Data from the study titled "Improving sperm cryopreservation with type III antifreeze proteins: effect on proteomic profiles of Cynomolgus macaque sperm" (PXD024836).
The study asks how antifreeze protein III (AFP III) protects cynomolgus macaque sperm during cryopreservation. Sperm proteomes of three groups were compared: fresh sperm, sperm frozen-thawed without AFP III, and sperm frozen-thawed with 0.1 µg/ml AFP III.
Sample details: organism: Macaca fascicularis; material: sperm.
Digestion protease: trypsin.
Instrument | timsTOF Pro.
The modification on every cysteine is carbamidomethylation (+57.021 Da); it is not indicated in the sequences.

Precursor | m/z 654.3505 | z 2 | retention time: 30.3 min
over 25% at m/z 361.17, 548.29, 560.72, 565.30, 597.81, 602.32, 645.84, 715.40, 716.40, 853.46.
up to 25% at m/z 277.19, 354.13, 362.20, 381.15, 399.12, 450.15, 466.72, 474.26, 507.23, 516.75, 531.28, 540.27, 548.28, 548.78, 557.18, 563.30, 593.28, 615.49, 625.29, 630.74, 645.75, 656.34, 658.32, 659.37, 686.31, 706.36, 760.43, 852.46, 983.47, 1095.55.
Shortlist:
#1 LVENHLAGLEGR [almost certain]
Chemical formula: C56H94N18O18
Calculated mass: 1306.6993 Da
Cleavages seen: 6 of 11
Measured neutral mass: 1306.686 Da
Cleavage: one end was not made by the enzyme
Stretches of unproven order: E3-N4, G8-R12
Marked peaks:
* 531.28 = y(5)
* 602.32 = y(6) +A
* 715.40 = y(7) +L
* 852.46 = y(8) +H
* 1095.55 = y(10) +EN
* 548.28 = y(10)++
* 597.81 = y(11)++ +V
* 645.84 = p-NH3++
* 381.15 = internal ENH
* 548.78 = y(10)++ isotope